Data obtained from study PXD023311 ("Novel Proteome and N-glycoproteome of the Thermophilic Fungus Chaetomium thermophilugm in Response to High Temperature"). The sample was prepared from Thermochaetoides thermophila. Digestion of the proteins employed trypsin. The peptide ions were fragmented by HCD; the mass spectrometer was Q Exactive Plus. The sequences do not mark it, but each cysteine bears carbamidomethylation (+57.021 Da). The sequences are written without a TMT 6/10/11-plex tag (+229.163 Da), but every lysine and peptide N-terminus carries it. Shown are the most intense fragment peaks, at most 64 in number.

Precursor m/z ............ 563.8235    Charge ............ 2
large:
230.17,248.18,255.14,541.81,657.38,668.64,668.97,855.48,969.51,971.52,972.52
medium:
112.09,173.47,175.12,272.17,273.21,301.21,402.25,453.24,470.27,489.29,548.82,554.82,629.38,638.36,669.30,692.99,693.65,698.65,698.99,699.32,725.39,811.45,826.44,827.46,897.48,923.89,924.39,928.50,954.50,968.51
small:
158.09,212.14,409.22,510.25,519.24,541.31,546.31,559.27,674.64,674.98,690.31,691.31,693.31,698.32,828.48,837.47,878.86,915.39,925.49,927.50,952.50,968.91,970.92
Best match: ATSPAPTPR
Chance of being right: 99%
Molecular formula: C46[13C]4H84N13[15N]O15
Precursor mass error: -1.8 ppm
Explained intensity: 36%
Protein match: Putative rho-GTPase-activating protein (CTHT_0029220, G0S834)
Location: 711-719
Protein's organism: Chaetomium thermophilum
Neutral mass: 1125.632 Da
Residues the ladder does not order: P6-T7
Peak labels: 175.12: y1 | 272.17: y2 | 470.27: y4 | 541.31: y5 | 638.36: y6 | 725.39: y7 | 826.44: y8 | 301.21: b1 | 402.25: b2 | 489.29: b3 | 657.38: b5 | 855.48: b7 | 158.09: y1-NH3 | 255.14: y2-NH3 | 453.24: y4-NH3 | 837.47: b7-H2O | 273.21: a1 | 629.38: a5 | 554.82: precursor-H2O^2 | 112.09: imm. R-NH3 | 230.17: tag ion